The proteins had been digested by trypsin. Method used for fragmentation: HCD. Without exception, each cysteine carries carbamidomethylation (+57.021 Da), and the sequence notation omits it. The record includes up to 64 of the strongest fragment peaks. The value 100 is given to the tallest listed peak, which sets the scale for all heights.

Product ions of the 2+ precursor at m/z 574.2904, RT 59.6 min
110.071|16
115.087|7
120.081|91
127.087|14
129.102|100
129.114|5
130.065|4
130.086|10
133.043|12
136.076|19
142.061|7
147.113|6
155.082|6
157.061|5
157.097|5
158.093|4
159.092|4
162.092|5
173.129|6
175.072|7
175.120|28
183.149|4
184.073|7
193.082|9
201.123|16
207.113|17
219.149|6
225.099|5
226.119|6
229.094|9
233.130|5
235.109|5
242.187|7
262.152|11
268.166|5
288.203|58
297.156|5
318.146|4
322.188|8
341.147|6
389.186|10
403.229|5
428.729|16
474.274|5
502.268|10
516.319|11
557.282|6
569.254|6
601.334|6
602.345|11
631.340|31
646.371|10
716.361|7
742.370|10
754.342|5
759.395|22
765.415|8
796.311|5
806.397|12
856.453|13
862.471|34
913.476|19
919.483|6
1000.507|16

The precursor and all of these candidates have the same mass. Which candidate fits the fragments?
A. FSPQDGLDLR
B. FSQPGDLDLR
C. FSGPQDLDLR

Chosen: C (FSGPQDLDLR). b and y ions matched: 7 for A, 8 for B and 12 for C.

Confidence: 0.99
Ion assignments:
| m/z | ion |
|---|---|
| 120.081 | F immonium |
| 127.087 | internal GP-CO |
| 129.114 | R immonium |
| 155.082 | internal GP |
| 158.093 | y1-NH3 |
| 175.120 | y1 |
| 207.113 | a2 |
| 226.119 | internal PQ |
| 235.109 | b2 |
| 288.203 | y2 |
| 341.147 | internal PQD |
| 389.186 | b4 |
| 403.229 | y3 |
| 428.729 | y7^2 |
| 516.319 | y4 |
| 569.254 | internal PQDLD |
| 631.340 | y5 |
| 742.370 | y6-NH3 |
| 759.395 | y6 |
| 856.453 | y7 |
| 913.476 | y8 |
| 1000.507 | y9 |